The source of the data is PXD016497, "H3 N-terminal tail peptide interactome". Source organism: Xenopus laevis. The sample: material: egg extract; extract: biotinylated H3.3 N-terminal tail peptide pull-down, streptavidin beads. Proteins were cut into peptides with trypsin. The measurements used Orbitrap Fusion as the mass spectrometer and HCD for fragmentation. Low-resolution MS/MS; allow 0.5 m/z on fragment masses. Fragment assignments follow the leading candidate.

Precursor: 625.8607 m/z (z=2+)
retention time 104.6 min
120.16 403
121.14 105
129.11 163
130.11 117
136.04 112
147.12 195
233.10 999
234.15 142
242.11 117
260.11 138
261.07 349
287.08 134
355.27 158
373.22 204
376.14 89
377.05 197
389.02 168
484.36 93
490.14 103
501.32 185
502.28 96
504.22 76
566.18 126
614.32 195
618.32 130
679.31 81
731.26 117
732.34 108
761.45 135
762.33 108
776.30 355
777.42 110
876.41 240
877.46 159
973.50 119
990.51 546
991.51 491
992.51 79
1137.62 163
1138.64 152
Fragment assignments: 120.16 imm F, 129.11 y1-H2O, 147.12 y1, 233.10 a2, 242.11 y2-H2O, 260.11 y2, 261.07 b2, 355.27 y3-H2O, 373.22 y3, 484.36 y4-NH3, 490.14 b4, 501.32 y4, 614.32 y5, 761.45 y6, 876.41 y7, 877.46 y7 M+1, 973.50 b8-H2O or y8-NH3, 990.51 y8, 1137.62 y9
Proposed sequence: LFNDFLQLLK (99%)
Modifications: none; Molecular formula: C61H95N13O15; Monoisotopic mass: 1249.7071 Da; Mass error: -0.2 ppm; Backbone bonds with an ion: 9 of 9; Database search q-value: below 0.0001